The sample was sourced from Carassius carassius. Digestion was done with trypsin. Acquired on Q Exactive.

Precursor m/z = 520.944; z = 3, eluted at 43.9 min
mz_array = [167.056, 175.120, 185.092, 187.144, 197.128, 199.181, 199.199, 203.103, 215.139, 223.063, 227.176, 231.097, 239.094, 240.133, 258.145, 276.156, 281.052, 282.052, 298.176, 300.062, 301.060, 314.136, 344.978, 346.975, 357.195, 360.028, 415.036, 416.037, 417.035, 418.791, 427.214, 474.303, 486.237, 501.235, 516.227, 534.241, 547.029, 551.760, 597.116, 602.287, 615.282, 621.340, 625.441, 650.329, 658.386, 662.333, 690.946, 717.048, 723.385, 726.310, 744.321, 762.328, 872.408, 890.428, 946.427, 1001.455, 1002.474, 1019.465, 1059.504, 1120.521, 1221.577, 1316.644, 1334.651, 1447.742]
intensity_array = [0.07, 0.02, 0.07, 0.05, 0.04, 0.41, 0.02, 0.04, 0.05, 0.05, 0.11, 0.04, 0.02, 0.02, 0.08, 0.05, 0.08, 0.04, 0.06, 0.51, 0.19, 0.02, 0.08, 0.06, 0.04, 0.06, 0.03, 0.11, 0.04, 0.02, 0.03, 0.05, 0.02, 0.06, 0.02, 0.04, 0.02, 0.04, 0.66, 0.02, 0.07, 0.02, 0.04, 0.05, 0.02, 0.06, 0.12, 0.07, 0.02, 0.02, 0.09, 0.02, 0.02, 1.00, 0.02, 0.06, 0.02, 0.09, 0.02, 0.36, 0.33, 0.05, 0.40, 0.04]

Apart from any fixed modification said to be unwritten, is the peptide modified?
No, none.

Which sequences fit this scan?
IILTTEPMKEEEK
Assignment confidence: 99%

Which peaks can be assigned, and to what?
187.144 int(LT-CO)
197.128 int(LT-H2O)
199.181 a2
203.103 y3(2+)
215.139 int(LT)
227.176 b2
231.097 int(TE)
258.145 y2-H2O
276.156 y2
357.195 int(PMK)
486.237 int(EPMK)
501.235 y8-H2O(2+)
516.227 y4-H2O
534.241 y4
551.760 y9-H2O(2+)
602.287 y10-H2O(2+)
615.282 int(PMKEE)
662.333 y5
744.321 int(PMKEEE)
890.428 y7
1001.455 y8-H2O
1019.465 y8
1120.521 y9
1221.577 y10
1316.644 y11-H2O
1334.651 y11
1447.742 y12

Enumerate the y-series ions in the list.
y2, y3, y4, y5, y7, y8, y9, y10, y11 and y12.

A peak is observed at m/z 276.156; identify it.
m/z 276.156 is due to y2, that is, the last 2 residues (EK), charge 1+.